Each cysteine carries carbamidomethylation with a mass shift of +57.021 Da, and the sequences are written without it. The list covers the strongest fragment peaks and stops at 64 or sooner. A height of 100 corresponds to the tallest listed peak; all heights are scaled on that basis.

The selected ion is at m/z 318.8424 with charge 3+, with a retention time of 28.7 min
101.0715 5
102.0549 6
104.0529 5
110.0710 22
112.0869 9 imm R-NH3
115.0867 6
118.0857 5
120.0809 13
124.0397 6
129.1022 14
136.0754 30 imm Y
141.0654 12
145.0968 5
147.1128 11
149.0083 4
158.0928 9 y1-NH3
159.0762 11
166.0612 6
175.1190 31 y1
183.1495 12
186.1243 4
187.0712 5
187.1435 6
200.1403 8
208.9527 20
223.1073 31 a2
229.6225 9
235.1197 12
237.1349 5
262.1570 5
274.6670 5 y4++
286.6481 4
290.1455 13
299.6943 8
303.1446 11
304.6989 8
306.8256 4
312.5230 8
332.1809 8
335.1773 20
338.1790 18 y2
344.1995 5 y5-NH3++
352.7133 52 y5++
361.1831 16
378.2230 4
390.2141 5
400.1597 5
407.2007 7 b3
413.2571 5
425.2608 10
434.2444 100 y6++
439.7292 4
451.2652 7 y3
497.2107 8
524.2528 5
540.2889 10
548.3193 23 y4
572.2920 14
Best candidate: SYRPIYR
Est. probability: 0.99
Modified residues: none | Elemental formula: C44H67N13O11 | Mass error: -3.1 ppm | Explained intensity: 46% | Bonds covered: 6 of 6 | Taxon: Cricetulus griseus | Precursor neutral mass: 953.505 Da | Order taken from the database: none

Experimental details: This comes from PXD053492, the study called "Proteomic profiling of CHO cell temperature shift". Derived from Cricetulus griseus. Sample conditions: strain: CHO-K1 (monoclonal antibody producing); material: cells; medium: SFM-II; treatment: 37 °C (no shift). Protease for the digest: trypsin. Recorded with HCD fragmentation (instrument: Orbitrap Eclipse).